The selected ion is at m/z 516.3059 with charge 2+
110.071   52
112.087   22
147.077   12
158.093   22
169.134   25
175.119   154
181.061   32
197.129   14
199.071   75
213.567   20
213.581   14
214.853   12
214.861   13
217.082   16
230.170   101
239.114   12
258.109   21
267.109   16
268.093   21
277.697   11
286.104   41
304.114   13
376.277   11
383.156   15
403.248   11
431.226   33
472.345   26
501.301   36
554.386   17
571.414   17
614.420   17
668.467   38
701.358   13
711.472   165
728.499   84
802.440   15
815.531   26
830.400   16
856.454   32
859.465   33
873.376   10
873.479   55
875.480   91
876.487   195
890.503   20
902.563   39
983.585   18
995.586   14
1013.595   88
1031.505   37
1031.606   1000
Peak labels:
175.119 → y1
728.499 → y4
815.531 → y5
902.563 → y6
217.082 → b2
304.114 → b3
158.093 → y1-NH3
614.420 → y3-NH3
711.472 → y4-NH3
199.071 → b2-H2O
286.104 → b3-H2O
383.156 → b4-H2O
1031.606 → p
554.386 → PVK(+229.16) internal
112.087 → imm. R-NH3
230.170 → tag ion
Match: (+42.01)-SSSPVK(+229.16)R
Assignment confidence: probable
Modifications: acetylation on the N-terminus and a TMT 6/10/11-plex tag on K6
Calculated monoisotopic mass: 1030.5974 Da
Error: -0.1 ppm
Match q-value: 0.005
Protein: Transaldolase (TALDO1, P37837)
Residues: 2-8
Stretches of unproven order: P4-K6

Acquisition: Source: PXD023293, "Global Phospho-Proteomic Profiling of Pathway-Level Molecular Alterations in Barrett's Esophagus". The sample was taken from Homo sapiens. For digestion, trypsin was used. The mass spectrometer was Q Exactive HF-X. Charge deconvolution was applied to those fragments whose charge was readable.